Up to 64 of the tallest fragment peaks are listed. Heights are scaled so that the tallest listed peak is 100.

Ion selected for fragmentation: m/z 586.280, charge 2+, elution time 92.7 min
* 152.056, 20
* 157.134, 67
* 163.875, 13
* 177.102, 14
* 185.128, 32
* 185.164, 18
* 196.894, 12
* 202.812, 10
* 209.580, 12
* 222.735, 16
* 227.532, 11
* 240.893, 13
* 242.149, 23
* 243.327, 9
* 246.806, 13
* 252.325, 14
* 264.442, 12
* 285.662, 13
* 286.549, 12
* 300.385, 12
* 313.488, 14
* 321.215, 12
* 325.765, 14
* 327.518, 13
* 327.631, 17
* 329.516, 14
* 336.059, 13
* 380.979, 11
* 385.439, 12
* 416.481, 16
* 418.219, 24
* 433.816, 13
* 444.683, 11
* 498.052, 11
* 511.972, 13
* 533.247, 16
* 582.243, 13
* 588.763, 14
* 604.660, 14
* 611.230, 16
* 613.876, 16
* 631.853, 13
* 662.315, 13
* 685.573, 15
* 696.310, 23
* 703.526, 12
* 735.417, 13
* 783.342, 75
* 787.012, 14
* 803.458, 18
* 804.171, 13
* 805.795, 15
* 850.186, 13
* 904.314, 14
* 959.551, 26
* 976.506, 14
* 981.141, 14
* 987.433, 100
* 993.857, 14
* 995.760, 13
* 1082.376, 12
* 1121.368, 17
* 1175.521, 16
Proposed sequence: ALGFSYDWGR (99%)
Modifications: none | Formula: C55H74N14O15 | Share of listed intensity explained: 32% | Bonds covered: 6 of 9 | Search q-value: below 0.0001 | Source protein: leucine--tRNA ligase (CHLRE_13g578451v5, A0A2K3D070) | Species: Chlamydomonas reinhardtii | Precursor neutral mass: 1170.545 Da | Residues whose order the peaks leave open: A1-L2, W8-R10
What each peak is: 157.134 a2; 185.128 b2; 242.149 b3; 418.219 y3; 533.247 y4; 696.310 y5; 783.342 y6; 987.433 y8

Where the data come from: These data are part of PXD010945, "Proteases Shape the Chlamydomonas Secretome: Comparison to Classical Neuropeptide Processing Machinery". Sample origin: Chlamydomonas reinhardtii. Recorded for this sample: material: soluble secretome of mating gametes; extract: SDS-PAGE gel slice, tryptic digest. Protein cleavage by trypsin. Analysis was carried out on Orbitrap Fusion.